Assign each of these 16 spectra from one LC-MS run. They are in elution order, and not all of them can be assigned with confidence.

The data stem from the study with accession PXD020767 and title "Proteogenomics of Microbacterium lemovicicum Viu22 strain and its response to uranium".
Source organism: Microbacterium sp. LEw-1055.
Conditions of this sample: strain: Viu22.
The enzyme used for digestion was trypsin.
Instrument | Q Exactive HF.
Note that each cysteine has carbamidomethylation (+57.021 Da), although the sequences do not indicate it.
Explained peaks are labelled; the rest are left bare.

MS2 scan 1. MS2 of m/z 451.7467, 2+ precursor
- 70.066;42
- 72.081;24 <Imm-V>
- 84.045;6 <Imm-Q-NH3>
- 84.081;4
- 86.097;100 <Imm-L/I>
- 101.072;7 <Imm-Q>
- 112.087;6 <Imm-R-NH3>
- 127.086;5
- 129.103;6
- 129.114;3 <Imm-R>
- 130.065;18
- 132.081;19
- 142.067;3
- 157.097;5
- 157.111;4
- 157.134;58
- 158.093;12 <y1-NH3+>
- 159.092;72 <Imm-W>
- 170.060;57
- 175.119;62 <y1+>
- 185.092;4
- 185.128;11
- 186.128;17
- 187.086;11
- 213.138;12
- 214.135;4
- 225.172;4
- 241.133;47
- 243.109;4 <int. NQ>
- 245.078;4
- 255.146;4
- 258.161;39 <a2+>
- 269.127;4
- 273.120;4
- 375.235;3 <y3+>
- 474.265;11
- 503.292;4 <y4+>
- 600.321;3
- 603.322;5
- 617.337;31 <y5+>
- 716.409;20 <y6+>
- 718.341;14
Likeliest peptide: WVNQSLR (99%)

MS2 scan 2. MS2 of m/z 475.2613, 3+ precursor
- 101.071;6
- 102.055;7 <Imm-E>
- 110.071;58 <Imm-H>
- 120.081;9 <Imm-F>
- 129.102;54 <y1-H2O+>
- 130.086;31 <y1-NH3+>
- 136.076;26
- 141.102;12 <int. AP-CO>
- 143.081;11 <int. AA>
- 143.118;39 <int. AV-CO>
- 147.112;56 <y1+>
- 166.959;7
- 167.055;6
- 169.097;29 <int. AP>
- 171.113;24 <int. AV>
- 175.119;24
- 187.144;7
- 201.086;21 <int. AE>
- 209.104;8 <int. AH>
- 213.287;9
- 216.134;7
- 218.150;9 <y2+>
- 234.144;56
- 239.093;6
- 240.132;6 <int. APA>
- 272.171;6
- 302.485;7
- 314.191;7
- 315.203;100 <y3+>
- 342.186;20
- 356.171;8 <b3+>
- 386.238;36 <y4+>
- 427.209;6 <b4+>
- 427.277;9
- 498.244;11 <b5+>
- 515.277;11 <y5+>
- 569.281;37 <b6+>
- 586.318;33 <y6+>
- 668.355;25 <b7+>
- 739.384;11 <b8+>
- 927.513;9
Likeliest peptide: FAHAAAVAVAEAPAK (99%)

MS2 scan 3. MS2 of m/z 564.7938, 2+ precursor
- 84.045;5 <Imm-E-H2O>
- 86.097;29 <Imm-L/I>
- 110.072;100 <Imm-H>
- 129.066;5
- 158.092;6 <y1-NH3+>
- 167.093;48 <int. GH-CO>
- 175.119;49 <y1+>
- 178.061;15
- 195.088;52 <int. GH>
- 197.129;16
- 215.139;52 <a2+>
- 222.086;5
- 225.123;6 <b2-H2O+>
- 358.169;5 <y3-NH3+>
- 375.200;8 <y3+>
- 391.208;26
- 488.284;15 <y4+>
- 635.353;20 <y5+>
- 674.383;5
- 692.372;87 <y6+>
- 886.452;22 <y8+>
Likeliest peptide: EIGHGFLAER (99%)

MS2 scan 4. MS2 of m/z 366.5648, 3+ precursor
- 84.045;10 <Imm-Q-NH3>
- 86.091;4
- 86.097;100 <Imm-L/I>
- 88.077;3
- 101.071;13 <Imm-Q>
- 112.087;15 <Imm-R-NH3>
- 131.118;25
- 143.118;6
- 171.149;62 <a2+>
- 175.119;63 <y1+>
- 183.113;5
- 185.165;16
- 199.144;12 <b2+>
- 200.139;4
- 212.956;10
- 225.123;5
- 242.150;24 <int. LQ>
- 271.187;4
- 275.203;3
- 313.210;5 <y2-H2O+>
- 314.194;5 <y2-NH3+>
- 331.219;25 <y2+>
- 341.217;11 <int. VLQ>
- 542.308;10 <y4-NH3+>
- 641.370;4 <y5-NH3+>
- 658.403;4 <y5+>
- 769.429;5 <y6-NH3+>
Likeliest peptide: VVLQVLDRR (99%)

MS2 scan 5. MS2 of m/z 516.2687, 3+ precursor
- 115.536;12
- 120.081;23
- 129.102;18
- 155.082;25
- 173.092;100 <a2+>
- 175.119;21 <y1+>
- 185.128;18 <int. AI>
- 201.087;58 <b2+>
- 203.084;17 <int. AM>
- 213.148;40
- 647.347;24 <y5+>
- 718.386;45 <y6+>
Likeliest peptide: AEEAIAMIASEKQR (90%)

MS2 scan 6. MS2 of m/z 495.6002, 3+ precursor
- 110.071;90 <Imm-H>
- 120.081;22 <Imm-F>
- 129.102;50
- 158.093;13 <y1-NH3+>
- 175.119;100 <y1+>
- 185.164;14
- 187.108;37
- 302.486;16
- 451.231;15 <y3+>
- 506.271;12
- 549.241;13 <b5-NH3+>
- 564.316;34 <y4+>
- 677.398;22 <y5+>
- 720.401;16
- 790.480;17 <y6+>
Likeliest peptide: KGENHEILLFER (90%)

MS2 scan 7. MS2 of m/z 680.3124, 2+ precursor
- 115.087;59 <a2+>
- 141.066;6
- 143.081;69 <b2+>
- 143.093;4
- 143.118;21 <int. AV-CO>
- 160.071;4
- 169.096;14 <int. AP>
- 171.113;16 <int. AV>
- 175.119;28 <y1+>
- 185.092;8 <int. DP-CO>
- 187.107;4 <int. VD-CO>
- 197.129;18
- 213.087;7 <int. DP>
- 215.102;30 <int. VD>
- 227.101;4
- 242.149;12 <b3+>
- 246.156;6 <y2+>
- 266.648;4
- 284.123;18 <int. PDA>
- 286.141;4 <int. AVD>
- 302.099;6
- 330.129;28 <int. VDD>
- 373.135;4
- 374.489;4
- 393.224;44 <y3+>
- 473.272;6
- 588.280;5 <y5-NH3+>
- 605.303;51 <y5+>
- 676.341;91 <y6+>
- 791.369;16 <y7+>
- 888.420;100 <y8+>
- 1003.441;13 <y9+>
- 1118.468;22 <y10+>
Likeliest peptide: AAVDDPDAPDFAR (99%)

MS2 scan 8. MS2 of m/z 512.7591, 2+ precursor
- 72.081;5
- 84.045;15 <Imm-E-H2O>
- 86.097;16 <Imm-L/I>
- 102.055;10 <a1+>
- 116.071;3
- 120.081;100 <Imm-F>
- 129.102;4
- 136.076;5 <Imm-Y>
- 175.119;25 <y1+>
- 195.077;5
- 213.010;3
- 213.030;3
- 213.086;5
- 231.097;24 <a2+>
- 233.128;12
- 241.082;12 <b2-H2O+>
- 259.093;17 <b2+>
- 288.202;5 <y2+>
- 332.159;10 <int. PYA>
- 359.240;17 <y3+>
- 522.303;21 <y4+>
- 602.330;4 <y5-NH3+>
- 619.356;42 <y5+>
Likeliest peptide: EEFPYAIR (99%)

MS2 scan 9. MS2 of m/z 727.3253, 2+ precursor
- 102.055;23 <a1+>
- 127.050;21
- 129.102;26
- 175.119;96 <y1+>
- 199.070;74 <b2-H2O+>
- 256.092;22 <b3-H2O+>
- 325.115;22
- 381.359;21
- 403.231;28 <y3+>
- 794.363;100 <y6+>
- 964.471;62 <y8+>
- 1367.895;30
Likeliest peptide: ESGSEGLFEDVER (90%)

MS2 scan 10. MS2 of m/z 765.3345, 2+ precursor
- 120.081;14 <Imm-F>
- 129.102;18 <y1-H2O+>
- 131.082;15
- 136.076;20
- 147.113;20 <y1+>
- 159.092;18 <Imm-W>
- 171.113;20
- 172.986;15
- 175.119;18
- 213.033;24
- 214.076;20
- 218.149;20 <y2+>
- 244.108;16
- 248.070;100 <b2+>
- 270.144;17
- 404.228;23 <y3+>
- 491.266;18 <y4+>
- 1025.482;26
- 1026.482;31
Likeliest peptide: SCIEDESFASWAK (90%)

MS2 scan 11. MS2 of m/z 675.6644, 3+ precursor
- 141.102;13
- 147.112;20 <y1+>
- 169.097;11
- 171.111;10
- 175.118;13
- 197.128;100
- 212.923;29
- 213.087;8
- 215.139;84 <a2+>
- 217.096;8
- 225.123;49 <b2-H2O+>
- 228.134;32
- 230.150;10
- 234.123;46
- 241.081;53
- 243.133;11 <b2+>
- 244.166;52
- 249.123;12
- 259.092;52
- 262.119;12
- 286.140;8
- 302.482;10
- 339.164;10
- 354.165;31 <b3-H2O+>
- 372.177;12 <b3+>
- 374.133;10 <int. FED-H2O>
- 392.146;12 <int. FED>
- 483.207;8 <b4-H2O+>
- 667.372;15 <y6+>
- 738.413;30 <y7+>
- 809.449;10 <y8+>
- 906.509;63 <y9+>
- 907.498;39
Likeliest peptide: ELEELNFEDPAASGFTKK (90%)

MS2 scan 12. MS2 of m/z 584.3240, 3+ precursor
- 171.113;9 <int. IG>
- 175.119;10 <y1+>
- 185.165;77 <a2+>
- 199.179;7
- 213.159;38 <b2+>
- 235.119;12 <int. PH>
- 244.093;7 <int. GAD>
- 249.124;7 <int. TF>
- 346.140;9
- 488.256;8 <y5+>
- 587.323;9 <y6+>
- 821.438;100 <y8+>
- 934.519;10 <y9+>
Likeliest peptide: VLIGADTFLPHVNGAAR (90%)

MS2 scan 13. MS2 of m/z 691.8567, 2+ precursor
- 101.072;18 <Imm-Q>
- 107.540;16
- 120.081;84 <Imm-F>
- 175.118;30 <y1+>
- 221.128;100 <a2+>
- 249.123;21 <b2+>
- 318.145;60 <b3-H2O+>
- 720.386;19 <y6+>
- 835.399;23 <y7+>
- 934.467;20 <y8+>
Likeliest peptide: TFSIVDAAFQQR (90%)

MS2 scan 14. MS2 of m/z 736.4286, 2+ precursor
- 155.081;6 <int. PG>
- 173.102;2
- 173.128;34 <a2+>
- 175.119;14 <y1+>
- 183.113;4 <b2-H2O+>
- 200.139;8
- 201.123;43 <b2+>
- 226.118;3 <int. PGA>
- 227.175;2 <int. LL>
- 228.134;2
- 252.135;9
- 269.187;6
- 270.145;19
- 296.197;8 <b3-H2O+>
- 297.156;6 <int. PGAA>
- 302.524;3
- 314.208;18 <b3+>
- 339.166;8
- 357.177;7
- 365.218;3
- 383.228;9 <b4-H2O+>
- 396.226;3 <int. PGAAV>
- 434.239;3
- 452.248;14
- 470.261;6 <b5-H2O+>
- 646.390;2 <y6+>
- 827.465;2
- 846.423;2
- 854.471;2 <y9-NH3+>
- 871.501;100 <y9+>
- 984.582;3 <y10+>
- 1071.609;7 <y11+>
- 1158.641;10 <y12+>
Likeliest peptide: SLLSSIPGAAVTSIR (99%)

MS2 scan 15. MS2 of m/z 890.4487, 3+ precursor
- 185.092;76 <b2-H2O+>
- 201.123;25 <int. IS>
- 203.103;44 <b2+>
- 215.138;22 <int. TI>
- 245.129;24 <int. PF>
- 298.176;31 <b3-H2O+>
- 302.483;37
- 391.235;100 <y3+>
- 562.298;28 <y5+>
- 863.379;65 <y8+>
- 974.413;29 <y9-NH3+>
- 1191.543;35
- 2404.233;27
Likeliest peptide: TTIDFITATKGDTISLQGEDGNPFK (60%)

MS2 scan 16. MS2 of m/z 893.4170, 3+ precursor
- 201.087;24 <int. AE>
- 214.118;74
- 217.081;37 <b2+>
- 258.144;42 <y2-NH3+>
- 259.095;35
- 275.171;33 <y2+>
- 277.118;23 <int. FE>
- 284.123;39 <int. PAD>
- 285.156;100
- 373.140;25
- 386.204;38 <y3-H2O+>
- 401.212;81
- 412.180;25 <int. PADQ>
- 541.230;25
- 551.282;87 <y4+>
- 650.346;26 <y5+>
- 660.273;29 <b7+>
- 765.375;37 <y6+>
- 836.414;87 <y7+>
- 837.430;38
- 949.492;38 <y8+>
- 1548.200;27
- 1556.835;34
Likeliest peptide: TDTSSPAPADQEISAEEIADVFEQK (90%)